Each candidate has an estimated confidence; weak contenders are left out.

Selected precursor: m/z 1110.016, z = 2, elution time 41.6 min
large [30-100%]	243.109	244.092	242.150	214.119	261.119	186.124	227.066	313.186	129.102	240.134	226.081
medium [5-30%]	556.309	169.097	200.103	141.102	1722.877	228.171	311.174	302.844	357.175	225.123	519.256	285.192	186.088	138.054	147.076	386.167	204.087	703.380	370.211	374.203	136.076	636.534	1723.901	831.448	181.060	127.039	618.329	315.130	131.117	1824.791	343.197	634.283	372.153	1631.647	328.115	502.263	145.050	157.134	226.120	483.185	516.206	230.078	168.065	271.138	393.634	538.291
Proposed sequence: NVVKDFGADNTGQNDAAGAIQN
Assignment confidence: 90%
Elemental formula: C91H143N29O36; Matched intensity: 54%; Backbone bonds with an ion: 7 of 21; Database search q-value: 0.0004; Observed mass: 2218.017 Da
Annotated peaks:
  186.124 a2
  200.103 int AAG
  214.119 b2
  242.150 int GAI
  243.109 y2-H2O
  244.092 y2-NH3
  261.119 y2
  271.138 int AAGA
  285.192 a3
  313.186 b3
  315.130 int DAAG
  343.197 int VKD
  357.175 y3-NH3
  370.211 int GAIQ
  372.153 int NDAA
  374.203 y3
  502.263 y5
  556.309 b5
  703.380 b6

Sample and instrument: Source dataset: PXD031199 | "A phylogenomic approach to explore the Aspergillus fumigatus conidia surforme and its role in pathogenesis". Sample details: material: conidial surface peptides (trypsin shaving); medium: potato dextrose agar. Protease: trypsin. Acquisition was done on Q Exactive HF.